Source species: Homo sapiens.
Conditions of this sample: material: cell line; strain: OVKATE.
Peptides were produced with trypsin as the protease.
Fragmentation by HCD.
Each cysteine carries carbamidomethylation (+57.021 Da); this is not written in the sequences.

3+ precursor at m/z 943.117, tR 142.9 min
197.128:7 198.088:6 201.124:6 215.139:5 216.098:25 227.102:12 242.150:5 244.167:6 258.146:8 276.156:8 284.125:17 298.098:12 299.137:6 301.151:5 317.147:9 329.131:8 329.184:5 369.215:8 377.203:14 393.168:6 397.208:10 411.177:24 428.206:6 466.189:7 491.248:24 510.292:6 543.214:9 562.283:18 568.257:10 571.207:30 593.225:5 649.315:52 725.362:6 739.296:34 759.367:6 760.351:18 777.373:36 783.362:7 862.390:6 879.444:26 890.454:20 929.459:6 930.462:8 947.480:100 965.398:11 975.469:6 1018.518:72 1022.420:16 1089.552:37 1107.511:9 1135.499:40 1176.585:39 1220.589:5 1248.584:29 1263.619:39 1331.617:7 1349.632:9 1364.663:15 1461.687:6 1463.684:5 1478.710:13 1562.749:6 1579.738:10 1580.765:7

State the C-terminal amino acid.
That is lysine (K).

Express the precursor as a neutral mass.
First m/z − 1.00728, then × 3: 2826.329 Da.

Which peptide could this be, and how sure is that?
SWHCPAPEGLLTNTSSAAGLQSANTEK (confidence 0.99)

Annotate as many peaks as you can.
276.156 y2
377.203 y3
491.248 y4
562.283 y5
649.315 y6
777.373 y7
890.454 y8
947.480 y9
1018.518 y10
1089.552 y11
1176.585 y12
1263.619 y13
1364.663 y14
1478.710 y15
411.177 b3
571.207 b4
739.296 b6
965.398 b8
1022.420 b9
1135.499 b10
568.257 b10++
1248.584 b11
1349.632 b12
1463.684 b13
258.146 y2-H2O
759.367 y7-H2O
760.351 y7-NH3
930.462 y9-NH3
1461.687 y15-NH3
393.168 b3-H2O
1331.617 b12-H2O
543.214 a4
1107.511 a10
1220.589 a11
197.128 internal LT-H2O
198.088 internal TN-H2O
215.139 internal LT
216.098 internal TN
227.102 internal PE
242.150 internal LQ
284.125 internal PEG
298.098 internal HC
299.137 internal TNT-H2O
317.147 internal TNT
329.184 internal LTN
397.208 internal PEGL
466.189 internal HCPA
510.292 internal PEGLL